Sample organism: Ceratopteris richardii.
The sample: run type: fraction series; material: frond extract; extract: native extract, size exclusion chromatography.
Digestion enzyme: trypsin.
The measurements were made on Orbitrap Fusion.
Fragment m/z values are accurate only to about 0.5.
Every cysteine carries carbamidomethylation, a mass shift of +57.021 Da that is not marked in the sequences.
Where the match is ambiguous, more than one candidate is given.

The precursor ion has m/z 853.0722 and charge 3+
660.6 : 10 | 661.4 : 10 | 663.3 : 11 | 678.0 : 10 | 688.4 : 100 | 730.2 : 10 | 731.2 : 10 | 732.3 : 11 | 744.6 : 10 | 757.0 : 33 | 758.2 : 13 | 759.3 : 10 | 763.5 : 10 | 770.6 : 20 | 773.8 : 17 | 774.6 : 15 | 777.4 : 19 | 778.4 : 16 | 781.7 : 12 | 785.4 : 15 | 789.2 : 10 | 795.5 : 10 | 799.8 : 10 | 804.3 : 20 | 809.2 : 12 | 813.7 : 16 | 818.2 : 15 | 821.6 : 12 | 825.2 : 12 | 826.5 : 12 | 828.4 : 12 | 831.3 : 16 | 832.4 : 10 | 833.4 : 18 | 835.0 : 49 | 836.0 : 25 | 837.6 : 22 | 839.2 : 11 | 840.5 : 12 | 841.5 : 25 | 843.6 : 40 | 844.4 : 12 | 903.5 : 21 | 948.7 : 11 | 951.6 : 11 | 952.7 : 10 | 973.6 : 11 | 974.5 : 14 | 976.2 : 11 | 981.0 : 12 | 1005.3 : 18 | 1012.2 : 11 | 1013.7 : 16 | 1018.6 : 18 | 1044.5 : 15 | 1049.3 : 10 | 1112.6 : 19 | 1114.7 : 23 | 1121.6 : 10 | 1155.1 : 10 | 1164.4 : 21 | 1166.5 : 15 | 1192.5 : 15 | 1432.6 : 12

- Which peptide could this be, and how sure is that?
  MVVSTYQAASGAGAAAM[+15.9949]AELEQQTR
Certainty: 0.99
Also possible: none

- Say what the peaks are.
  1114.7 y22^2, 903.5 y7, 1164.4 y23^2, 1013.7 b21^2, 1192.5 y10, 1166.5 b12, 974.5 y8, 663.3 b6-H2O, 951.6 b9, 1121.6 y9

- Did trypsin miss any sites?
  No missed sites.